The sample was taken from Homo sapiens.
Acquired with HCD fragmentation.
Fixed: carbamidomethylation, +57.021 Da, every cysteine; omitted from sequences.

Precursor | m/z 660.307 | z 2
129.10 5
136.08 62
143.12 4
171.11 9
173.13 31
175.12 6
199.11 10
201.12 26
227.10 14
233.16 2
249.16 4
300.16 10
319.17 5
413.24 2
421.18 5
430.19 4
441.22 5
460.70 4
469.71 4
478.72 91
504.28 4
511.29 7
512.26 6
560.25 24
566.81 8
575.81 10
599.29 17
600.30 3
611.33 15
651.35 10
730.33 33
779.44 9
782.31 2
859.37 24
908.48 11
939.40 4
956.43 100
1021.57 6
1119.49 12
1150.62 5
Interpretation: SLYPEMSAHER
Reliability: 99%
Molecular formula: C56H86N16O19S
Calculated mass: 1318.5976 Da
Bonds covered: 8 of 10
Species: Homo sapiens
Observed mass: 1318.599 Da
Residues whose order the peaks leave open: S1-L2, H9-E10
Matched peaks:
129.10 5 n/a
136.08 62 immonium Y
143.12 4 n/a
171.11 9 n/a
173.13 31 a2
175.12 6 y1
199.11 10 internal PE-CO
201.12 26 b2
227.10 14 internal PE
233.16 2 n/a
249.16 4 n/a
300.16 10 n/a
319.17 5 n/a
413.24 2 n/a
421.18 5 y7-H2O^2
430.19 4 y7^2
441.22 5 y3
460.70 4 n/a
469.71 4 y8-H2O^2
478.72 91 y8^2
504.28 4 n/a
511.29 7 n/a
512.26 6 y4
560.25 24 y9^2
566.81 8 n/a
575.81 10 n/a
599.29 17 y5
600.30 3 n/a
611.33 15 n/a
651.35 10 n/a
730.33 33 y6
779.44 9 n/a
782.31 2 n/a
859.37 24 y7
908.48 11 n/a
939.40 4 y8-NH3
956.43 100 y8
1021.57 6 n/a
1119.49 12 y9
1150.62 5 n/a